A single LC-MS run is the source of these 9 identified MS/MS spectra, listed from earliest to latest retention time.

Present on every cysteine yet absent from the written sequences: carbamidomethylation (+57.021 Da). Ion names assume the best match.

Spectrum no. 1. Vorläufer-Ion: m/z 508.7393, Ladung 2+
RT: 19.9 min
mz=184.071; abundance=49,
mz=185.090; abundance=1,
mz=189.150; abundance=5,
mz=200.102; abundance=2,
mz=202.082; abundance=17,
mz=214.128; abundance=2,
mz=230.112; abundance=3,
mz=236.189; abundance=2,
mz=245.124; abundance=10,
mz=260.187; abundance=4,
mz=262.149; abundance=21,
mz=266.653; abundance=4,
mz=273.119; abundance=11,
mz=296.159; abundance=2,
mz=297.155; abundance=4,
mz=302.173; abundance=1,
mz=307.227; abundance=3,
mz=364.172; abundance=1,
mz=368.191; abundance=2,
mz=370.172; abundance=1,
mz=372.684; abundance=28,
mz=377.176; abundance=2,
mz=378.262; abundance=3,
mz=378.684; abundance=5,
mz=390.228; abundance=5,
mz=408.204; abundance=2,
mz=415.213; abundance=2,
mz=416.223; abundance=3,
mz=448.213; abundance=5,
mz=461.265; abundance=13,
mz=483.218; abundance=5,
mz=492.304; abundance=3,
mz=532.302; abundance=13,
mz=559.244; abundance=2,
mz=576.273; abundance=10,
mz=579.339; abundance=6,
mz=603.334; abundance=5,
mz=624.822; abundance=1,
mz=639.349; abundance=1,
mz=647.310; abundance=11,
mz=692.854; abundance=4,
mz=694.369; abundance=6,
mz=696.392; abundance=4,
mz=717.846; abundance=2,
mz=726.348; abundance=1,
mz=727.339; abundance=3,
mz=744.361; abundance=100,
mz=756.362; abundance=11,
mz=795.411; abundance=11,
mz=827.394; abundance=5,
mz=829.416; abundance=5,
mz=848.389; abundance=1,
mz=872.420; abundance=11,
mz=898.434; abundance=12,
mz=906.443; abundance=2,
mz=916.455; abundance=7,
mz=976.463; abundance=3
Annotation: 262.149: y2; 377.176: y3; 448.213: y4; 576.273: y5; 647.310: y6; 744.361: y7; 372.684: y7²⁺; 408.204: y8²⁺; 872.420: y9; 202.082: b2; 273.119: b3; 370.172: b4; 559.244: y5-NH3; 726.348: y7-H2O; 727.339: y7-NH3; 364.172: y7-NH3²⁺; 184.071: b2-H2O; 245.124: a3; 200.102: int AQ; 297.155: int PAQ; 368.191: int APAQ; 483.218: int PAQAD
Candidates:
* [Carbamyl]-TGAPAQADSR (confidence 99%)
PTMs: carbamylation on the N-terminus; Molecular formula: C39H65N15O17; Calculated mass: 1015.4683 Da; Precursor mass error: -4.2 ppm

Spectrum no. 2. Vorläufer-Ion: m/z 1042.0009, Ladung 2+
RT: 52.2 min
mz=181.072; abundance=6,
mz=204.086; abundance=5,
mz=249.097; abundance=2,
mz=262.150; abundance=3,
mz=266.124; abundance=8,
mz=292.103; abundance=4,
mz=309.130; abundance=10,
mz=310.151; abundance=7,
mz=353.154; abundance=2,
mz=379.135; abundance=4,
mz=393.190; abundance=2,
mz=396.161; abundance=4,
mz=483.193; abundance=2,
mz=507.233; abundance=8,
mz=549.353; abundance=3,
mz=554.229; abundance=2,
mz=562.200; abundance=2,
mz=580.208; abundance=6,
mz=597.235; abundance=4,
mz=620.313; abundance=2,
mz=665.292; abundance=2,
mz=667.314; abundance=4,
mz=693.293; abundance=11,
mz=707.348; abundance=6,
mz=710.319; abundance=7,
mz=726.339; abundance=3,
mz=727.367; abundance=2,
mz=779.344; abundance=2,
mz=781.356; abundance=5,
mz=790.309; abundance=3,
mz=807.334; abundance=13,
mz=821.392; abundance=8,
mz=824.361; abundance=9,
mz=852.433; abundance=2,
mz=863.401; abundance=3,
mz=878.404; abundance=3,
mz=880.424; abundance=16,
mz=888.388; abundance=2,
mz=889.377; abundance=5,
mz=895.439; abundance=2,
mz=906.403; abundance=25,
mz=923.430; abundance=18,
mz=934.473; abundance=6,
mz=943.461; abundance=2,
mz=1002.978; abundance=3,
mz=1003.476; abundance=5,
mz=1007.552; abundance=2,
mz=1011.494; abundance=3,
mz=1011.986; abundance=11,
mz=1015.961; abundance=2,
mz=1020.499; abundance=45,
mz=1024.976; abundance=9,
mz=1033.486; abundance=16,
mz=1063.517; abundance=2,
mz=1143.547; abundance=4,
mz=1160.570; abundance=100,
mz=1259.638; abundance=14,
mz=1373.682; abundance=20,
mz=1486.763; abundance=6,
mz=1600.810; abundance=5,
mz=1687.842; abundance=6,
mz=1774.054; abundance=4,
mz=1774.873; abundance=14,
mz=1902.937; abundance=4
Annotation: 262.150: y2; 393.190: y3; 507.233: y4; 620.313: y5; 707.348: y6; 821.392: y7; 934.473: y8; 1063.517: y9; 1160.570: y10; 1259.638: y11; 1373.682: y12; 1486.763: y13; 1600.810: y14; 1687.842: y15; 1774.873: y16; 1902.937: y17; 181.072: b1; 309.130: b2; 396.161: b3; 483.193: b4; 597.235: b5; 710.319: b6; 824.361: b7; 923.430: b8; 1143.547: y10-NH3; 943.461: y17-NH3²⁺; 292.103: b2-NH3; 379.135: b3-NH3; 580.208: b5-NH3; 693.293: b6-NH3; 807.334: b7-NH3; 906.403: b8-NH3; 895.439: a8; 1033.486: p-NH3²⁺
Candidates:
* [Carbamyl]-HQSSNLNVPELNSINMSR (confidence 99%)
PTMs: carbamylation on the N-terminus; Molecular formula: C84H139N29O31S; Calculated mass: 2081.9913 Da; Precursor mass error: -1.9 ppm

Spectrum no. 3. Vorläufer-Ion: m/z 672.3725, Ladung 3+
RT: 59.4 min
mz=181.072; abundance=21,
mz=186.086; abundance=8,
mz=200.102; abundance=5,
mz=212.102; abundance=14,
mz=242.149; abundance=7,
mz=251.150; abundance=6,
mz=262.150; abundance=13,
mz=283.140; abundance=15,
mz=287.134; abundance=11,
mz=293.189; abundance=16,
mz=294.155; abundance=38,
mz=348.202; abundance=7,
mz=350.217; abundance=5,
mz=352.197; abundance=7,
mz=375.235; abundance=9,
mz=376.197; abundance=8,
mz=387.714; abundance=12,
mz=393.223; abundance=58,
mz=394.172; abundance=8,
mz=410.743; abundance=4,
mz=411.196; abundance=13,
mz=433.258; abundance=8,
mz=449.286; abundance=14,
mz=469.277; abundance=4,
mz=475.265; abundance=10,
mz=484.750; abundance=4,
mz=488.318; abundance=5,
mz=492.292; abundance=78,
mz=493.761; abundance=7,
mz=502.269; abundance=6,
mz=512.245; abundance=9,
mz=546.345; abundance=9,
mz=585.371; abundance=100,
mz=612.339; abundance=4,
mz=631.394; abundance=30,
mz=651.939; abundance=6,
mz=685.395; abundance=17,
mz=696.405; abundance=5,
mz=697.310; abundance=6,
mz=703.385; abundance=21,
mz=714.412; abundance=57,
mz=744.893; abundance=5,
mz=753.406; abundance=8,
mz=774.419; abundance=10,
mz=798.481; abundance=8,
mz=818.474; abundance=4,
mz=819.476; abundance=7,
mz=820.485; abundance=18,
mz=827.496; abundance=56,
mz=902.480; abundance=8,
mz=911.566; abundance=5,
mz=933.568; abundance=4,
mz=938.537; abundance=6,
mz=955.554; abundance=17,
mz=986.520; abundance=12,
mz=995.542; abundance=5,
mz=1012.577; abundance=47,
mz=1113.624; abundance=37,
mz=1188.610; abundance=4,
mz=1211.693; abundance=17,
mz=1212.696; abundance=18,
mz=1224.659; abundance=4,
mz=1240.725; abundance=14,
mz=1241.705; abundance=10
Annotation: 262.150: y2; 375.235: y3; 488.318: y4; 585.371: y5; 293.189: y5²⁺; 714.412: y6; 827.496: y7; 955.554: y8; 1012.577: y9; 1113.624: y10; 181.072: b1; 294.155: b2; 393.223: b3; 492.292: b4; 703.385: b6; 352.197: b6²⁺; 774.419: b7; 387.714: b7²⁺; 902.480: b8; 502.269: b9²⁺; 1188.610: b11; 696.405: y6-H2O; 469.277: y8-H2O²⁺; 995.542: y9-NH3; 1224.659: y11-NH3; 612.339: y11-H2O²⁺; 753.406: y14-H2O²⁺; 186.086: int NA; 200.102: int AQ; 212.102: int PN; 242.149: int QL; 283.140: int PNA; 287.134: int QTG; 411.196: int PNAQ; 512.245: int PNAQT
Candidates:
* [Carbamyl]-HLVVPNAQTGQLEPLLSR (confidence 99%)
PTMs: carbamylation on the N-terminus; Molecular formula: C88H147N27O27; Calculated mass: 2014.0960 Da; Precursor mass error: -0.1 ppm

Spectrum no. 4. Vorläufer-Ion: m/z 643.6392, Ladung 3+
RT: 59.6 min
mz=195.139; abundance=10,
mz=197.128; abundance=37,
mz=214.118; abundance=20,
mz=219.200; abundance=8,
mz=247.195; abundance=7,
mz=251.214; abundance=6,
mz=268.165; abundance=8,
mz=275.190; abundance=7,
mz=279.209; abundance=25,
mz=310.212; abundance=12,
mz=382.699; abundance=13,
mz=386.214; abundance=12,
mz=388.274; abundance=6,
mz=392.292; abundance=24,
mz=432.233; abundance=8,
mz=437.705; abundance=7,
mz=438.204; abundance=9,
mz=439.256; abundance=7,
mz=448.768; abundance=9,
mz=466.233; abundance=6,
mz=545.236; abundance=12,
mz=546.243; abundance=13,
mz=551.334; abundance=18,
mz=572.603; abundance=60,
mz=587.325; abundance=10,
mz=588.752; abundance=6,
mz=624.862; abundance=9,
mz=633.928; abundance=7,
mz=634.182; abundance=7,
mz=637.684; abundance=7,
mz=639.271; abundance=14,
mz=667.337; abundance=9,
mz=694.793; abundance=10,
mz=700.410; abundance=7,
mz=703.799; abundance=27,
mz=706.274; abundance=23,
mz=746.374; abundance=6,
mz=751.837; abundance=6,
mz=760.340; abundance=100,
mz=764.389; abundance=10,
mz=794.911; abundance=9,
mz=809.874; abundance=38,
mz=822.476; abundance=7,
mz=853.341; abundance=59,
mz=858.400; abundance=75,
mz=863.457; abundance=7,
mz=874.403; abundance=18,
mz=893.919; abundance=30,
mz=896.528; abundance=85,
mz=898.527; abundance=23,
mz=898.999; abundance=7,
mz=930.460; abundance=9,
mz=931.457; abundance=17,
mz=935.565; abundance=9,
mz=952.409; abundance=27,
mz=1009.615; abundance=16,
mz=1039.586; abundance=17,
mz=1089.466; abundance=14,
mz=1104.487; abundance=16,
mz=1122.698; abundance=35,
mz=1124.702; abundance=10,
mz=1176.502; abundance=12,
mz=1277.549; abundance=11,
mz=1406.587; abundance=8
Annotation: 386.214: y3; 546.243: y4; 706.274: y5; 853.341: y6; 952.409: y7; 1089.466: y8; 545.236: y8²⁺; 1176.502: y9; 588.752: y9²⁺; 1277.549: y10; 639.271: y10²⁺; 1406.587: y11; 703.799: y11²⁺; 760.340: y12²⁺; 809.874: y13²⁺; 858.400: y14²⁺; 572.603: y14³⁺; 893.919: y15²⁺; 214.118: b2; 694.793: y11-H2O²⁺; 197.128: int PV; 268.165: int APV; 310.212: int PVL; 439.256: int PVLE
Candidates:
* [Carbamyl]-VAPVLETSHVFCCPNR (confidence 99%)
PTMs: carbamylation on the N-terminus; Molecular formula: C82H129N25O25S2; Calculated mass: 1927.9033 Da; Precursor mass error: -3.9 ppm

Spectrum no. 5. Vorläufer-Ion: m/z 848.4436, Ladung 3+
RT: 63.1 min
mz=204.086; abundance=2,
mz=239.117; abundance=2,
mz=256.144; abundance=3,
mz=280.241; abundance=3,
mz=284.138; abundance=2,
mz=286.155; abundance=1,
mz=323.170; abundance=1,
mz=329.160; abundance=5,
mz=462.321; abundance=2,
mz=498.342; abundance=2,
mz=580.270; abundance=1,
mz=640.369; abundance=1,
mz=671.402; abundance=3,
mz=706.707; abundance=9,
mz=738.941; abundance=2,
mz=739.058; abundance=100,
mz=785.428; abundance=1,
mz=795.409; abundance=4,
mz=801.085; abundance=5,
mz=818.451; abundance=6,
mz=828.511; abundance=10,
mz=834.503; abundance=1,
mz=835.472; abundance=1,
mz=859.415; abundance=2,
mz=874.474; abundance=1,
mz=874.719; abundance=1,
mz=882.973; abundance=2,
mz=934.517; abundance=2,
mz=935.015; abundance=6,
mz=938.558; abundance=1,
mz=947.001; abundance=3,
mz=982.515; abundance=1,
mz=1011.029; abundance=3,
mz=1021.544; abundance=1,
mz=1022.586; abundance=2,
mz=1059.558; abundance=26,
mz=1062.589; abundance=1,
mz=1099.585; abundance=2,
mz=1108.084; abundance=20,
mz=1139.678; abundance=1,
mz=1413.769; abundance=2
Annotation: 498.342: y4; 818.451: y14²⁺; 882.973: y15²⁺; 947.001: y16²⁺; 982.515: y17²⁺; 1011.029: y18²⁺; 1059.558: y19²⁺; 706.707: y19³⁺; 1108.084: y20²⁺; 739.058: y20³⁺; 801.085: y21³⁺; 329.160: b2; 323.170: int PPGA; 580.270: int PPGAQE
Candidates:
* [Carbamyl]-VWPPGAQEPCTVRPAQVEPLLR (confidence 90%)
PTMs: carbamylation on the N-terminus; Molecular formula: C113H179N33O32S; Calculated mass: 2542.3115 Da; Precursor mass error: -1.0 ppm

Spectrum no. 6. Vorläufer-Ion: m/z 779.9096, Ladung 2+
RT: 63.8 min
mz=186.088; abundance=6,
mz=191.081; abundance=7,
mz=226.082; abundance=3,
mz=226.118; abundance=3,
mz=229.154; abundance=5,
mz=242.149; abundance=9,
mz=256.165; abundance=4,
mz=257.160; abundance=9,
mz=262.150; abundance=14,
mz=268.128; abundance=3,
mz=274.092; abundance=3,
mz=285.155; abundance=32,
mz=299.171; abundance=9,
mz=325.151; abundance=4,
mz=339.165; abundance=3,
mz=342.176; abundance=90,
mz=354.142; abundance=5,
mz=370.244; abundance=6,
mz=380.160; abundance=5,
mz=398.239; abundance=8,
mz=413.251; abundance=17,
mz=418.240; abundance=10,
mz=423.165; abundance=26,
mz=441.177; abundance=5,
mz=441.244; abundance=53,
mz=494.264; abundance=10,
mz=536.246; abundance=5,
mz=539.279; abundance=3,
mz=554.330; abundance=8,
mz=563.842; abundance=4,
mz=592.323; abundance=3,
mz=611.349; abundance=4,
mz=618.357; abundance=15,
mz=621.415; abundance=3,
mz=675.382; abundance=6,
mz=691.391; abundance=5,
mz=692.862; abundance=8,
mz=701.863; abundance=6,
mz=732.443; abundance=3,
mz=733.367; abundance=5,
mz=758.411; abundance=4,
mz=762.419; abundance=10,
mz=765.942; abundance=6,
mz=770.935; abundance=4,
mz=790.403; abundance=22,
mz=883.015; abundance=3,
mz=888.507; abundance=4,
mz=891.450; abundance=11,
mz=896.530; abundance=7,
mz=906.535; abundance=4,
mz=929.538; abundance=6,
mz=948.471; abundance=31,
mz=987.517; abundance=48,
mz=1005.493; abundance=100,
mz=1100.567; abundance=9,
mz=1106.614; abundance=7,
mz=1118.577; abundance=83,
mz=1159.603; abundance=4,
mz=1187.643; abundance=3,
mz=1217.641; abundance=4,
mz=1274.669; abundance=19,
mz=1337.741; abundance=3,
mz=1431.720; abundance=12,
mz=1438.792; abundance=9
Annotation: 262.150: y2; 418.240: y4; 618.357: y6; 790.403: y8; 891.450: y9; 948.471: y10; 1005.493: y11; 1118.577: y12; 1217.641: y13; 1274.669: y14; 701.863: y15²⁺; 285.155: b2; 342.176: b3; 441.244: b4; 554.330: b5; 611.349: b6; 1100.567: y12-H2O; 692.862: y15-H2O²⁺; 268.128: b2-NH3; 325.151: b3-NH3; 257.160: a2; 413.251: a4; 186.088: int QG; 398.239: int QGVL
Candidates:
* [Carbamyl]-LQGVLGGTGDSLGVSR (confidence 99%)
PTMs: carbamylation on the N-terminus; Molecular formula: C64H111N21O24; Calculated mass: 1557.8111 Da; Precursor mass error: -4.1 ppm

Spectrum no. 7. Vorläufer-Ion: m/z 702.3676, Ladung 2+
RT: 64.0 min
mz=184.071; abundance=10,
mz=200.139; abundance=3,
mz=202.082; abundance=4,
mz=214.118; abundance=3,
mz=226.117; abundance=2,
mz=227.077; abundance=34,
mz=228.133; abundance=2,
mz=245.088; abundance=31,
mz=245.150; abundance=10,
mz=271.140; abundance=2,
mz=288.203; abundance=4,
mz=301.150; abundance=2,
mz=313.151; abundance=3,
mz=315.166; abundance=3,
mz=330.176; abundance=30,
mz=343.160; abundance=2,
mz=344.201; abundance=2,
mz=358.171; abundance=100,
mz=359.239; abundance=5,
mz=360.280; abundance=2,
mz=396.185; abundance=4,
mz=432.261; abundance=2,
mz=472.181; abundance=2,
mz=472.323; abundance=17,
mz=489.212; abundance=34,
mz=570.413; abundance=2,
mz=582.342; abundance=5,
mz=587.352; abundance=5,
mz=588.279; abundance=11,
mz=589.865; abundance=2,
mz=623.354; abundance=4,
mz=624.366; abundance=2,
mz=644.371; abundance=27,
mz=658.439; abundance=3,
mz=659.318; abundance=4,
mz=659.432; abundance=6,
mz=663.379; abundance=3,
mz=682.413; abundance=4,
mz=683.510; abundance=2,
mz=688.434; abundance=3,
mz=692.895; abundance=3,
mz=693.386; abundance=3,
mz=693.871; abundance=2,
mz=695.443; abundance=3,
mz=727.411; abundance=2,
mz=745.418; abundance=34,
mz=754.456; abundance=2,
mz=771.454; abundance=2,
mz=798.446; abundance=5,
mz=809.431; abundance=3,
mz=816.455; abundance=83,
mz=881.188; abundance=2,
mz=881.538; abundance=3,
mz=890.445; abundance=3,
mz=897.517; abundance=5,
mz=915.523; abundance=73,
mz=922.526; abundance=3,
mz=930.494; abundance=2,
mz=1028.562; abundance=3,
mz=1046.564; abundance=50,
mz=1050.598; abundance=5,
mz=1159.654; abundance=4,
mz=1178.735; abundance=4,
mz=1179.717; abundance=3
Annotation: 288.203: y2; 359.239: y3; 472.323: y4; 587.352: y5; 644.371: y6; 745.418: y7; 816.455: y8; 915.523: y9; 1046.564: y10; 1159.654: y11; 245.088: b2; 358.171: b3; 489.212: b4; 588.279: b5; 659.318: b6; 727.411: y7-H2O; 798.446: y8-H2O; 897.517: y9-H2O; 1028.562: y10-H2O; 227.077: b2-H2O; 472.181: b4-NH3; 330.176: a3; 200.139: int NL-CO; 228.133: int NL; 344.201: int LMV
Candidates:
* [Carbamyl]-SNLMVATGDLAIR (confidence 99%)
PTMs: carbamylation on the N-terminus; Molecular formula: C58H102N18O20S; Calculated mass: 1402.7238 Da; Precursor mass error: -2.3 ppm

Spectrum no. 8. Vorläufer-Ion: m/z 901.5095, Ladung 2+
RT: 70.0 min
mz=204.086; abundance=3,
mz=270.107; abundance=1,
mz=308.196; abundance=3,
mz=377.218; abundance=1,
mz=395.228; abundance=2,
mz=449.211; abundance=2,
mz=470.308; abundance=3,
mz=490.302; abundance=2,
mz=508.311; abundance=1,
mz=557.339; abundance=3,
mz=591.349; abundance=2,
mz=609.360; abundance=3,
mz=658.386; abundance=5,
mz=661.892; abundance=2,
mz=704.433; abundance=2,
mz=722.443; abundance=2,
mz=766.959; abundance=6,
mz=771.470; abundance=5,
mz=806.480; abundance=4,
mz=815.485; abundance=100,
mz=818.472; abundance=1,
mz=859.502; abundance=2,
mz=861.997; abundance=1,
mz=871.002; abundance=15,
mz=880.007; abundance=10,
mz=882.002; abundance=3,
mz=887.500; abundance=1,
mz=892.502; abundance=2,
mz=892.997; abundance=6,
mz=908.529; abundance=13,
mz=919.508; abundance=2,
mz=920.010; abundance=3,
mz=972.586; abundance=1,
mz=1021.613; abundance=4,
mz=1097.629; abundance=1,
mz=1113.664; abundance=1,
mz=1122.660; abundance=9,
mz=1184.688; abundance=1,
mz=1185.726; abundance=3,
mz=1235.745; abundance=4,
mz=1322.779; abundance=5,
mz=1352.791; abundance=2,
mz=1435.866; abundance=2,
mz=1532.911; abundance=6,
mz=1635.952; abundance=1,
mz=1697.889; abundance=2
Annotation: 470.308: y4; 557.339: y5; 658.386: y6; 771.470: y7; 908.529: y8; 1021.613: y9; 1122.660: y10; 1235.745: y11; 1322.779: y12; 661.892: y12²⁺; 1435.866: y13; 1532.911: y14; 766.959: y14²⁺; 815.485: y15²⁺; 270.107: b2; 806.480: y15-H2O²⁺; 892.502: p-H2O²⁺; 892.997: p-NH3²⁺; 308.196: int PPL; 395.228: int PPLS; 508.311: int PPLSL; 609.360: int PPLSLT
Candidates:
* [Carbamyl]-EPPLSLTIHLTSPVVR (confidence 99%)
PTMs: carbamylation on the N-terminus; Molecular formula: C81H136N22O24; Calculated mass: 1801.0098 Da; Precursor mass error: -3.0 ppm

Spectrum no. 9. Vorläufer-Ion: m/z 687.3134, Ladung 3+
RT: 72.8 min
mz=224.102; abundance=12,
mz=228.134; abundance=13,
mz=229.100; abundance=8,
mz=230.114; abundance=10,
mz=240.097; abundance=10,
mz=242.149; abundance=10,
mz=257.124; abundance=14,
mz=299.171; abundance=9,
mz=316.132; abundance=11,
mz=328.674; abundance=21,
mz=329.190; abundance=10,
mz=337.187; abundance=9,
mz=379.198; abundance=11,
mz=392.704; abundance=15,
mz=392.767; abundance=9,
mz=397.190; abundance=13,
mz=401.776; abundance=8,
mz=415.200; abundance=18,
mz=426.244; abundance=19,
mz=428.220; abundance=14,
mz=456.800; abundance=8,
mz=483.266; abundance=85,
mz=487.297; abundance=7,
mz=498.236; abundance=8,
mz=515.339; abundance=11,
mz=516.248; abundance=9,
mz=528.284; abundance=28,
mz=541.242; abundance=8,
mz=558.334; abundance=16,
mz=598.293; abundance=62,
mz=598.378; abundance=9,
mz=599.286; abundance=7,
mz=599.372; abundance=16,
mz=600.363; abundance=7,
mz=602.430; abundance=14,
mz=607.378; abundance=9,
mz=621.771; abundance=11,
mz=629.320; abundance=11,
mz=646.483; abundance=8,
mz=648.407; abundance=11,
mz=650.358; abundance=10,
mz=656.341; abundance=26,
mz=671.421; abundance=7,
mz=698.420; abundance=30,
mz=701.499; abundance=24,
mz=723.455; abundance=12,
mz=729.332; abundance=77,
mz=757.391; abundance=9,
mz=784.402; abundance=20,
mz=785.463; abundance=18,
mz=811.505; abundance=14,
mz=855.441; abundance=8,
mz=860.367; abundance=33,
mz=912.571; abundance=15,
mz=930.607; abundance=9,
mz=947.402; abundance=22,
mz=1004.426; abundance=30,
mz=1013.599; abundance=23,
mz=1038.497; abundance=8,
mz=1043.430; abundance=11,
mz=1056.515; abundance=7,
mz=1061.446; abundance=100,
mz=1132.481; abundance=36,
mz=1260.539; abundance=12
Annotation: 329.190: y3; 426.244: y4; 483.266: y5; 598.293: y6; 729.332: y7; 860.367: y8; 947.402: y9; 1004.426: y10; 1061.446: y11; 1132.481: y12; 1260.539: y13; 1056.515: b10; 1043.430: y11-H2O; 621.771: y13-H2O²⁺; 224.102: b2-H2O; 541.242: b5-H2O; 1038.497: b10-H2O; 229.100: int PM; 242.149: int LQ; 257.124: int QQ; 316.132: int PMS; 415.200: int PMSV; 528.284: int PMSVL; 656.341: int PMSVLQ
Candidates:
* [Carbamyl]-TPMSVLQQAGGSMMDGPGPR (confidence 99%)
PTMs: carbamylation on the N-terminus; Molecular formula: C83H138N26O29S3; Calculated mass: 2058.9285 Da; Precursor mass error: -4.9 ppm

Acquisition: The material is from Homo sapiens. The sample: strain: BT-474; material: cultured breast cancer cells; extract: full proteome, hydrophilic strong anion exchange fractionation; fraction: 4. Peptides were generated by digestion with trypsin. Fragmented by HCD.